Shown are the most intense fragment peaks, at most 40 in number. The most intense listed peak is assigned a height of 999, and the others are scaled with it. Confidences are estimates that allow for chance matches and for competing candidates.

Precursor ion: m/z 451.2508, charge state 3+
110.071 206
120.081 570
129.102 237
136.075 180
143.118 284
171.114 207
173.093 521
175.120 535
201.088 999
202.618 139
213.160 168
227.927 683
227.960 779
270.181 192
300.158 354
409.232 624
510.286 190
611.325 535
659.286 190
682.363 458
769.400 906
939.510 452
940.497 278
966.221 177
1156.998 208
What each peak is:
- y1, 175.120
- y3, 409.232
- y4, 510.286
- y5, 611.325
- y6, 682.363
- y7, 769.400
- y9, 939.510
- b2, 201.088
- b3, 300.158
- a2, 173.093
- int(LG-CO), 143.118
- int(LG), 171.114
- int(VL), 213.160
- int(VLG), 270.181
- immonium H, 110.071
Match: AEVLGLSATTPHR
Match confidence: 99%
Modifications: none; Formula: C58H98N18O19; Calculated monoisotopic mass: 1350.7256 Da; Mass error: +3.7 ppm; Intensity explained: 66%; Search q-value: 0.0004; Observed mass: 1350.731 Da; Stretches of unproven order: A1-E2, G5-L6, P11-H12

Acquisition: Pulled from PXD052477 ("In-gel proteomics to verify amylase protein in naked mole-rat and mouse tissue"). Species in the dataset: Mus musculus and Heterocephalus glaber. Peptides were generated by digestion with trypsin. Data were collected with HCD fragmentation on Orbitrap Exploris 480.